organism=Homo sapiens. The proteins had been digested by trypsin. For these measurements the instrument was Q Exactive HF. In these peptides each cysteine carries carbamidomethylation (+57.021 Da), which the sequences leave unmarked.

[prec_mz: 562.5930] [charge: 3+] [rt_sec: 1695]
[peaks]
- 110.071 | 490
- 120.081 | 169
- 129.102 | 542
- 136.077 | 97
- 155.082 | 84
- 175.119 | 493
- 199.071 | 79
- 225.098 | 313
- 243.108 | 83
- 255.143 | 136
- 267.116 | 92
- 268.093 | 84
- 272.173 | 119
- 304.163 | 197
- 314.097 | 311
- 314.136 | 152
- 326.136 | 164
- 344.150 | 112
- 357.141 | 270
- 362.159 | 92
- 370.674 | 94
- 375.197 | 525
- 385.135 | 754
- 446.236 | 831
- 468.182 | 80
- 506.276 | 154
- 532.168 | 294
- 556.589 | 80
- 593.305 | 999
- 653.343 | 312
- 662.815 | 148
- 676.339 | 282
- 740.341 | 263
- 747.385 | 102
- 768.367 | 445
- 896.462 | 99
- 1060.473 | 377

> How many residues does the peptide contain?
It has 14 residues.

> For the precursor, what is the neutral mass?
Multiplying (m/z − 1.00728) by 3 gives a neutral mass of 1684.757 Da.

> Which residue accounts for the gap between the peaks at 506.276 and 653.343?
Delta = 147.067; match: phenylalanine (F) (residue mass 147.068).

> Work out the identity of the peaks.
175.119 is y1 | 110.071 is imm(H) | 768.367 is y6 | 225.098 is b2 | 653.343 is y5 | 120.081 is imm(F) | 506.276 is y4 | 662.815 is y11(2+) | 255.143 is y2-17 | 272.173 is y2 | 344.150 is b3-18 | 896.462 is y7 | 362.159 is b3 | 556.589 is precursor-18(3+)

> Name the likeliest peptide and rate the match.
HSHPSDEKDFSFPR
Certainty: near certain
Other possibilities: none